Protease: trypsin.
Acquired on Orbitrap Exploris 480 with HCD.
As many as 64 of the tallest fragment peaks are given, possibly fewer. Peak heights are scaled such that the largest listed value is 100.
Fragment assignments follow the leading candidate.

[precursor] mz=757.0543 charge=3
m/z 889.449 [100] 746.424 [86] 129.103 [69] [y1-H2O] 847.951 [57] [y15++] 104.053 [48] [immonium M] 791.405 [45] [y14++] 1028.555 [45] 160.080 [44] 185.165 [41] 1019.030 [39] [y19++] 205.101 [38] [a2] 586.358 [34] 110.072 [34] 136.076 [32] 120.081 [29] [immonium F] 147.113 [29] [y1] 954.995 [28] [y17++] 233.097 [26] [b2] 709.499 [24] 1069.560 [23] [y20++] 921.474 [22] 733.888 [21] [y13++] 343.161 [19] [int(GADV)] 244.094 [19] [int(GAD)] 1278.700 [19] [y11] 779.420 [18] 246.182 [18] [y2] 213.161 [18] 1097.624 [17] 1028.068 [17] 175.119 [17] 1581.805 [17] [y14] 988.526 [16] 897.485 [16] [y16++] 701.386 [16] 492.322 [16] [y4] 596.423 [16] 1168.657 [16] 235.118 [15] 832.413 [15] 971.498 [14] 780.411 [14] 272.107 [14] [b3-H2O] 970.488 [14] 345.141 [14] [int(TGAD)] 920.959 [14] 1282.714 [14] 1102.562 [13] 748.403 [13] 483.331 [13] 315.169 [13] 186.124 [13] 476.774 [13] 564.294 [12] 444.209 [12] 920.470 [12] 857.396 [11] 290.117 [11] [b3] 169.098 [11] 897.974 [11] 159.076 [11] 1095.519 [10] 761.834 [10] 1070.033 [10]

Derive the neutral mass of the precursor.
The neutral mass is 2268.141 Da, from (m/z − 1.00728) × 3.

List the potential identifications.
MTGADVIDSTSDDEKIVFVVK (confident)
Probably mixed in: KAAVILISDGEANVGMDPVTAAK (3+, m/z 757.41): b5 483.331, y6 586.358, y7 701.386, b7 709.499, y9 889.449, b11 1097.624, y11 1102.562, b12 1168.657